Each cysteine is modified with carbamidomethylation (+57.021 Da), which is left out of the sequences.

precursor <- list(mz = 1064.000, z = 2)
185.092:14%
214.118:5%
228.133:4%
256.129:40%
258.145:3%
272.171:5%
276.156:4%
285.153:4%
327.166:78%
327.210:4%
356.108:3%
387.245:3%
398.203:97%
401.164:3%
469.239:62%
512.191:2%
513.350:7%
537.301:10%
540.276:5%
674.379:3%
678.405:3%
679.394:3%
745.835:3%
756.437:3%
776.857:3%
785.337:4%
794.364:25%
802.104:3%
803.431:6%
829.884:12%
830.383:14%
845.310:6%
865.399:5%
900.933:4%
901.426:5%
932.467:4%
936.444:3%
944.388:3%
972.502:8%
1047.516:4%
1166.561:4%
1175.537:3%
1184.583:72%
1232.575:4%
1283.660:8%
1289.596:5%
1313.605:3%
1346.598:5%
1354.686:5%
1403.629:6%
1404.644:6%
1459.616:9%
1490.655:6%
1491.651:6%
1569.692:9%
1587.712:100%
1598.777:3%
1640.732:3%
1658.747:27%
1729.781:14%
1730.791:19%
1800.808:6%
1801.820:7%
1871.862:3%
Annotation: 276.16 is y(2) +EK, 674.38 is y(5) +RLE, 803.43 is y(6) +E, 932.47 is y(7) +E, 1175.54 is y(10) +GGE, 1232.58 is y(11) +G, 1289.60 is y(12) +G, 1346.60 is y(13) +G, 1403.63 is y(14) +G, 1490.66 is y(15) +S, 745.84 is y(15)^2+, 1587.71 is y(16) +P, 794.36 is y(16)^2+, 1658.75 is y(17) +A, 829.88 is y(17)^2+, 1729.78 is y(18) +A, 865.40 is y(18)^2+, 1800.81 is y(19) +A, 900.93 is y(19)^2+, 1871.86 is y(20) +A, 936.44 is y(20)^2+, 185.09 is b(2) +[Acetyl]-AA, 256.13 is b(3) +A, 327.17 is b(4) +A, 398.20 is b(5) +A, 469.24 is b(6) +A, 540.28 is b(7) +A, 258.15 is y(2)-H2O, 1569.69 is y(16)-H2O, 1640.73 is y(17)-H2O, 228.13 is a(3), 214.12 is internal-AAA, 285.15 is internal-AAAA, 830.38 is y(17)^2+ isotope, 1491.65 is y(15) isotope, 1730.79 is y(18) isotope, 1801.82 is y(19) isotope
Possible sequences:
- [Acetyl]-AAAAAAAPSGGGGGGEEERLEEK (very strong, 99%)
Modifications: acetylation on the N-terminus
Chemical formula: C86H139N27O36
Intensity explained: 77%
Bond coverage: 16 of 22
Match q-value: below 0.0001
Protein: Isoform B of Methyl-CpG-binding protein 2 (MECP2, P51608-2)

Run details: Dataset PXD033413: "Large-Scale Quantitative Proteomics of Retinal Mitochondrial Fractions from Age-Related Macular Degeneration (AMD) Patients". Organism(s): Homo sapiens. Sample details: material: retinal pigment epithelium, organelle-enriched fraction; clinical group: early AMD (Minnesota Grading System stage 2). Digested with trypsin. Acquired on Orbitrap Fusion Lumos.